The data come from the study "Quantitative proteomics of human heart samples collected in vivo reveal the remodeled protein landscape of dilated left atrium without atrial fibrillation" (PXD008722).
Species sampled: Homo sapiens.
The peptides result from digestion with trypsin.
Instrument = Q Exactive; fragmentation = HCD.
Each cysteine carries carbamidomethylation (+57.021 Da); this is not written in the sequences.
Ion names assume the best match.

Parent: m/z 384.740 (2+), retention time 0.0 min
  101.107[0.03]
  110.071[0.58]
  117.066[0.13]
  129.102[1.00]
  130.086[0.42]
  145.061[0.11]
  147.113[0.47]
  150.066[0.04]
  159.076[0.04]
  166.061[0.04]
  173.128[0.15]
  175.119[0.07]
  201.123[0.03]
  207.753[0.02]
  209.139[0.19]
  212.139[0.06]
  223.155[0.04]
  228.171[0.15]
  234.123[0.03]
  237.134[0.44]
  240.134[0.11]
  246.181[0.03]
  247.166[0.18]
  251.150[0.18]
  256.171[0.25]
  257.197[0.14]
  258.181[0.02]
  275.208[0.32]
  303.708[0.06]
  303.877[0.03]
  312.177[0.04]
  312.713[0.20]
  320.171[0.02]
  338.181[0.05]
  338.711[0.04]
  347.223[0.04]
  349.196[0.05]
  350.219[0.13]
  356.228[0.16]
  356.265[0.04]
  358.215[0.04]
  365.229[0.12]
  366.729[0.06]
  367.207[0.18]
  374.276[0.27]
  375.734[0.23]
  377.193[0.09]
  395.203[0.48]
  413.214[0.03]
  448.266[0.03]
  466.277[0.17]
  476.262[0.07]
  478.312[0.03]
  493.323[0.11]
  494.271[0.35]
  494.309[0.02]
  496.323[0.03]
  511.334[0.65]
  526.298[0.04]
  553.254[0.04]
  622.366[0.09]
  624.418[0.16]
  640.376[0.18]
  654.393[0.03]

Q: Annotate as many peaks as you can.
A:
147.113  y1 +K
275.208  y2 +K
374.276  y3 +V
511.334  y4 +H
256.171  y4 2+
624.418  y5 +I
312.713  y5 2+
356.228  y6 2+ +S
145.061  b2 +GS
395.203  b4 +IH
494.271  b5 +V
622.366  b6 +K
129.102  y1-H2O
130.086  y1-NH3
257.197  y2-H2O
258.181  y2-NH3
356.265  y3-H2O
493.323  y4-H2O
494.309  y4-NH3
347.223  y6-H2O 2+
240.134  b3-H2O
377.193  b4-H2O
476.262  b5-H2O
117.066  a2
367.207  a4
466.277  a5
375.734  p-H2O 2+
173.128  int SI-CO
201.123  int SI
209.139  int HV-CO
223.155  int IH-CO
228.171  int VK
237.134  int HV
251.150  int IH
320.171  int SIH-H2O
338.181  int SIH
350.219  int IHV
365.229  int HVK
478.312  int IHVK
101.107  immonium K
110.071  immonium H

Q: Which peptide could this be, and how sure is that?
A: GSIHVKK (0.99)

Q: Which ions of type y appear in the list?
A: y1, y2, y3, y4, y5 and y6.

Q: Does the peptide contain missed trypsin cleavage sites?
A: 1 missed: after K6.

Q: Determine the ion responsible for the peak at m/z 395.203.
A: The peak at m/z 395.203 belongs to b4, i.e. the first 4 residues (GSIH), charge 1+.